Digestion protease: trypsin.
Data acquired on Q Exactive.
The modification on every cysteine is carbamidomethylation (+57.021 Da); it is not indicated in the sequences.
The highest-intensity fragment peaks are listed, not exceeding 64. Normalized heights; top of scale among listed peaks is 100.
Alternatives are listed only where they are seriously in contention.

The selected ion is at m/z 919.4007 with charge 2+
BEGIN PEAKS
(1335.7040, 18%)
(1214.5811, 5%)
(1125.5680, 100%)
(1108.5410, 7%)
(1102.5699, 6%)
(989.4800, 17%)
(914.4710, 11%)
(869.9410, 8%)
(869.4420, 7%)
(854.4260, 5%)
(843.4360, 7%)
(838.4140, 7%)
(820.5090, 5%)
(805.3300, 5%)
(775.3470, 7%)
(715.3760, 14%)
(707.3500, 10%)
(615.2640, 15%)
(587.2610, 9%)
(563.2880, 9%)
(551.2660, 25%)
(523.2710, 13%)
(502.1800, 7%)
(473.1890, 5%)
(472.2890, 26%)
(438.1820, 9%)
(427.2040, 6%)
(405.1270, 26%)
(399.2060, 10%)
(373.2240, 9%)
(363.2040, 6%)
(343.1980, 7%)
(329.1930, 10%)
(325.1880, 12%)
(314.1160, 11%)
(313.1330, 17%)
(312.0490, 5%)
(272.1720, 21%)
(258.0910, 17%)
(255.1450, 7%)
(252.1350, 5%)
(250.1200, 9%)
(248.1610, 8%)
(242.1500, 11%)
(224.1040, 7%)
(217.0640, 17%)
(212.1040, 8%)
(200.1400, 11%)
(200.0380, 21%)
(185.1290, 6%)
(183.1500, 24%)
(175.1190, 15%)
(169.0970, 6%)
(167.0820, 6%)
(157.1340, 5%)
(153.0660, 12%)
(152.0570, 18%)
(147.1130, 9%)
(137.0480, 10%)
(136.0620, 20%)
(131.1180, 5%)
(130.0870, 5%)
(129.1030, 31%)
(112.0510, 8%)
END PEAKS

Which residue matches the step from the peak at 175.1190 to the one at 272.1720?
The gap amounts to 97.0530; the matching residue is proline (P) at residue mass 97.0528.

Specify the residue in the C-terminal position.
That is arginine (R).

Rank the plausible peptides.
* GMS[+79.9663]M[+15.9949]PIPNAQGADVTPR [95%]

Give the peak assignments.
175.1190 [y1]; 272.1720 [y2]; 373.2240 [y3]; 472.2890 [y4]; 715.3760 [y7]; 843.4360 [y8]; 914.4710 [y9]; 1125.5680 [y11]; 563.2880 [y11(2+)]; 1335.7040 [y13]; 255.1450 [y2-NH3]; 1108.5410 [y11-NH3]; 258.0910 [b3-H3PO4]; 405.1270 [b4-H3PO4]; 502.1800 [b5-H3PO4]; 615.2640 [b6-H3PO4]; 325.1880 [IPN internal]

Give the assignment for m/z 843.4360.
The signal at m/z 843.4360 corresponds to y8, namely the last 8 residues (QGADVTPR), charge 1+.

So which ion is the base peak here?
m/z: 1125.5680 | Ion: y11 | Description: the last 11 residues (PNAQGADVTPR), charge 1+

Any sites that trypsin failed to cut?
There are none.

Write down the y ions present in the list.
y1, y2, y3, y4, y7, y8, y9, y11 and y13.